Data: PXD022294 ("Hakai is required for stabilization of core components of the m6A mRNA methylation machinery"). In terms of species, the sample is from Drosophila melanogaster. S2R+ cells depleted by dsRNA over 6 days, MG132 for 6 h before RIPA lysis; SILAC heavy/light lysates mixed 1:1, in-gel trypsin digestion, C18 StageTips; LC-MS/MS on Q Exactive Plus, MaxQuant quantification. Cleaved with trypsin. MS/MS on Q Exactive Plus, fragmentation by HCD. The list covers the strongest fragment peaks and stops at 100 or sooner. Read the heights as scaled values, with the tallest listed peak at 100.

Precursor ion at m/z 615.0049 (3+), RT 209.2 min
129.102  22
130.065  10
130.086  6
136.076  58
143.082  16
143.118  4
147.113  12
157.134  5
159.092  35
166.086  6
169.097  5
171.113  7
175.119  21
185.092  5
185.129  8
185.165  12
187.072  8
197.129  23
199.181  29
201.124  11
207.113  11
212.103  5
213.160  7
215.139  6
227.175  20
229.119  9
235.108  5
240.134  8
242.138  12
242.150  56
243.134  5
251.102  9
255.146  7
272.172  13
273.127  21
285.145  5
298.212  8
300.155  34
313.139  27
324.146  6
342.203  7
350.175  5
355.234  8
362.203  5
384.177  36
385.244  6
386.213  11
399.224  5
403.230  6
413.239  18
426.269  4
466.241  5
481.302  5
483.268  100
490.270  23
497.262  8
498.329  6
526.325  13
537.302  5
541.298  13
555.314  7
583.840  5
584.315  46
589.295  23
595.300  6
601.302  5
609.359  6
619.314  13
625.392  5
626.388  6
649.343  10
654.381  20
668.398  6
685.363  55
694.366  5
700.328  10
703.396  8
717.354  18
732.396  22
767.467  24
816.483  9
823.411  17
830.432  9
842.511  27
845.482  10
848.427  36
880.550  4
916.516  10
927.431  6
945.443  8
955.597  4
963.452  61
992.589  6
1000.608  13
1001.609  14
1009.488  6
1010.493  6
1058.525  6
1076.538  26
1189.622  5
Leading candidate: AAVLGELLIDYTTPNPR (0.99)
Mods: none
Monoisotopic mass: 1841.9887 Da
Cleavages seen: 14 of 16
Protein's organism: Drosophila melanogaster
Measured neutral mass: 1841.993 Da
Stretches of unproven order: G5-E6
Assignments:
483.268 → y4
963.452 → y8
136.076 → immonium Y
242.150 → b3
685.363 → y6
584.315 → y5
848.427 → y7
300.155 → int. LGE
199.181 → int. LL-CO
1076.538 → y9
767.467 → b8
175.119 → y1
654.381 → b7
227.175 → int. LL
413.239 → int. LGEL
143.082 → b2
272.172 → y2
541.298 → b6
242.138 → y4^2+
185.165 → int. VL-CO
201.124 → int. ID-CO
386.213 → y3
229.119 → int. ID
187.072 → int. GE
355.234 → b4
945.443 → y8-H2O
213.160 → int. VL
171.113 → int. AV
342.203 → int. LID
255.146 → y2-NH3
215.139 → int. EL-CO
1058.525 → y9-H2O
626.388 → a7
1189.622 → y10
243.134 → int. EL
466.241 → y4-NH3
212.103 → int. PN
399.224 → int. VLGE
880.550 → b9
143.118 → int. AV-CO